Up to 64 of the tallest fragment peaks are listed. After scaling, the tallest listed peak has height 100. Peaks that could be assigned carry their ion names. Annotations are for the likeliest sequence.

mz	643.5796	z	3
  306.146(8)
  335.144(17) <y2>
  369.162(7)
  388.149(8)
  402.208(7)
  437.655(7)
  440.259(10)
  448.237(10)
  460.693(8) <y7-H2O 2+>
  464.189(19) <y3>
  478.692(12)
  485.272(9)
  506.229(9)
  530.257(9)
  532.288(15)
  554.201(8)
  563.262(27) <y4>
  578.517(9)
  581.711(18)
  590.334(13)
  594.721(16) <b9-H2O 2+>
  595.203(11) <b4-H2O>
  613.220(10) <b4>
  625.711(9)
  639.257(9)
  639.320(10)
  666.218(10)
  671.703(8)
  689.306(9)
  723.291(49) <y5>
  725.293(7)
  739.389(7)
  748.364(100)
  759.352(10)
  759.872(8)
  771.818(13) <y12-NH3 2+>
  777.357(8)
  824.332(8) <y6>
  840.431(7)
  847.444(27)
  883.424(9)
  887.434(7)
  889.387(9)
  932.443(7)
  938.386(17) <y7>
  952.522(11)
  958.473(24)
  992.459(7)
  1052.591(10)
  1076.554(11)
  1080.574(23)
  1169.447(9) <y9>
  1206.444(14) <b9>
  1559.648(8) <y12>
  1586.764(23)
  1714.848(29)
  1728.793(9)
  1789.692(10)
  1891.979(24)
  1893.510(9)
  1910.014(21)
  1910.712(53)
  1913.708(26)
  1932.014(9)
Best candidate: C(cys)FDKFC(cam)ANTC(cam)VEC(cam)R
Confidence: 80%

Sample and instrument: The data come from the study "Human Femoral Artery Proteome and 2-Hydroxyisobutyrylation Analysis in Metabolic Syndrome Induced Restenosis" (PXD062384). organism=Homo sapiens. Digestion protease: trypsin. Which instrument? timsTOF Pro. Processing: isotope clusters collapsed and converted to charge 1; other peaks left as measured.